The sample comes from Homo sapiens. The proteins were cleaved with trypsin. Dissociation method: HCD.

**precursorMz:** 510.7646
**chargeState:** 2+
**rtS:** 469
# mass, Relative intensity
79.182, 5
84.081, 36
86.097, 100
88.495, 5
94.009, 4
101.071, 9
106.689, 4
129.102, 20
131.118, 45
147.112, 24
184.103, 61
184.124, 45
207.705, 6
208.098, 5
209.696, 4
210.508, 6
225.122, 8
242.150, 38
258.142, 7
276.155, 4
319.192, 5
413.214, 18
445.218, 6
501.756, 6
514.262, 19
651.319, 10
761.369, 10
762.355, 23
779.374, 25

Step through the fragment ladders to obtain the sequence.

With m/z 510.7646 and charge 2+, the precursor has a neutral mass of 1019.515 Da.

Reading from the C-terminal end, the y series starts at water plus a proton (19.018):
y1 147.112: +128.094 = K
y2 276.155: +129.043 = E
y3 413.214: +137.059 = H
y4 514.262: +101.048 = T
y5 651.319: +137.057 = H
y6 779.374: +128.055 = Q
Gap between the last y ion and the whole peptide (MH+): 241.15 = a gap that may be L/I + Q (this step gives no order)

That gives [241.15]QHTHEK; these steps do not settle the rest.

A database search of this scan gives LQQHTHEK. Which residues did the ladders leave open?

241.15 Da is LQ, whose residues add up to 241.143.
Peptide mass: 1019.515 Da (calculated).

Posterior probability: 0.99
Identified fragments:
  86.097 imm L/I
  242.150 b2+
  84.081 imm K-NH3
  779.374 y6+
  147.112 y1+
  762.355 y6-NH3+
  129.102 y1-H2O+
  514.262 y4+
  413.214 y3+
  761.369 y6-H2O+
  651.319 y5+
  101.071 imm Q
  225.122 b2-NH3+
  258.142 y2-H2O+
  445.218 y7-H2O++
  501.756 p-H2O++
  276.155 y2+